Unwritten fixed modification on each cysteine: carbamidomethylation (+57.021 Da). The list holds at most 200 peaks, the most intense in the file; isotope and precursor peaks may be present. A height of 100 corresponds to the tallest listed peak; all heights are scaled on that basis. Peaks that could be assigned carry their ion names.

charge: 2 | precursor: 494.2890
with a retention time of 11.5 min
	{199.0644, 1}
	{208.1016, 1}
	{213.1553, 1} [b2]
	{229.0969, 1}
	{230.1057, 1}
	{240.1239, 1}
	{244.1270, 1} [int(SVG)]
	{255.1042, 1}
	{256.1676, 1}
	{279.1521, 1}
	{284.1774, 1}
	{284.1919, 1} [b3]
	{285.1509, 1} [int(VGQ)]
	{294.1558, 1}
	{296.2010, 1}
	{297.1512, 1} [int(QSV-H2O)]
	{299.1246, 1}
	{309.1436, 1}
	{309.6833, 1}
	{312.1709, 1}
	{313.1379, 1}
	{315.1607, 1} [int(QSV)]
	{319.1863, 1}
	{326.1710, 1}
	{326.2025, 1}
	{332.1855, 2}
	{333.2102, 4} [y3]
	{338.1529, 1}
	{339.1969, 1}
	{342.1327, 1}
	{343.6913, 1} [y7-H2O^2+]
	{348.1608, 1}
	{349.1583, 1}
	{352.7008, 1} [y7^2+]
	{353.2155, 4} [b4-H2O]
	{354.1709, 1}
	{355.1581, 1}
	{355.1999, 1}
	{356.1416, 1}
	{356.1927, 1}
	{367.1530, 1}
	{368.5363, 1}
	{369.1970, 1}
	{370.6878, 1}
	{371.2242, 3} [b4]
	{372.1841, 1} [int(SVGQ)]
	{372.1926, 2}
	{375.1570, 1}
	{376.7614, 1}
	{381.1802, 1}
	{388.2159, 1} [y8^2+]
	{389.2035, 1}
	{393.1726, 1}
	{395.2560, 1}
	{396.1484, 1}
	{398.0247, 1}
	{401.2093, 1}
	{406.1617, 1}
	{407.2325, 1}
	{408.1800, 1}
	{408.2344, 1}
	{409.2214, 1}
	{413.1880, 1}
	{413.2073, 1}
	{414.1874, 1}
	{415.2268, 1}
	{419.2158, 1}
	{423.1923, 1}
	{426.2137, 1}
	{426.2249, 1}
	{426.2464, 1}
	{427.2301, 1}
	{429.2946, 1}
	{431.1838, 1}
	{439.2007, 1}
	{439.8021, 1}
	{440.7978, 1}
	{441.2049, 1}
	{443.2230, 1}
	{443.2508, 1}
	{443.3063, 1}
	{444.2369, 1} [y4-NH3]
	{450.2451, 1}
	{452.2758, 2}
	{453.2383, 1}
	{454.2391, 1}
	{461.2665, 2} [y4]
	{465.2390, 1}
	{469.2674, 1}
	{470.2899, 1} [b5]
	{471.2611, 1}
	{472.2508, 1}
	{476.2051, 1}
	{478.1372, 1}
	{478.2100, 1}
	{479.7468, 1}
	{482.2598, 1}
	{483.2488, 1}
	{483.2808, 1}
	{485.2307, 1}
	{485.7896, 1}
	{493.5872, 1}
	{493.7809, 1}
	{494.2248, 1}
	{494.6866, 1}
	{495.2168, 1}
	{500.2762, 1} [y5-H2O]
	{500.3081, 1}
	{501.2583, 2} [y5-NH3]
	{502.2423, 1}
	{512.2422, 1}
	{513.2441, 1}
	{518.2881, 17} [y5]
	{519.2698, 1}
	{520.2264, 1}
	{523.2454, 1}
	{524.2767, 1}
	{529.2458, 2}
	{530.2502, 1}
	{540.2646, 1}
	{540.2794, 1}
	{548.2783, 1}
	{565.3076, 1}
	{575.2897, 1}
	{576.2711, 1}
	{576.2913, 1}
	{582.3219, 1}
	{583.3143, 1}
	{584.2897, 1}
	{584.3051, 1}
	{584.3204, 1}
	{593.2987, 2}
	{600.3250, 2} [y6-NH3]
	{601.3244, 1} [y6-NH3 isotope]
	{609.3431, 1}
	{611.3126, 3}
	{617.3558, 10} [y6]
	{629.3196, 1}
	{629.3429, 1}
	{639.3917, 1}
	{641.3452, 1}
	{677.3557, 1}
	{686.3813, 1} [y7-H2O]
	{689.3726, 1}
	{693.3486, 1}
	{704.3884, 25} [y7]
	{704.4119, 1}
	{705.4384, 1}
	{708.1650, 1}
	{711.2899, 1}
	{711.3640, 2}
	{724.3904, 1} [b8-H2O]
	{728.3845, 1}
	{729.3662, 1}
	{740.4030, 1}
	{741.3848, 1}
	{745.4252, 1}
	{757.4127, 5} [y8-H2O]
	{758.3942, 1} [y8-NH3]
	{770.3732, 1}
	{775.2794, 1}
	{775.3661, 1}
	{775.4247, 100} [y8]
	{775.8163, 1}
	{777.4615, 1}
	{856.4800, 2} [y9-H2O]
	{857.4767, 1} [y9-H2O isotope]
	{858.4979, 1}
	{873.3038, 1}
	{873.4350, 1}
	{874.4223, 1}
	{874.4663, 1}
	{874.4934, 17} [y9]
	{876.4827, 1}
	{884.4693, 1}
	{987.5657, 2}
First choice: IVASVGQSVK, 99%
Mods: none | Elemental formula: C43H78N12O14 | Explained intensity: 72% | Backbone bonds with an ion: 7 of 9

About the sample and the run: Protease for the digest: trypsin.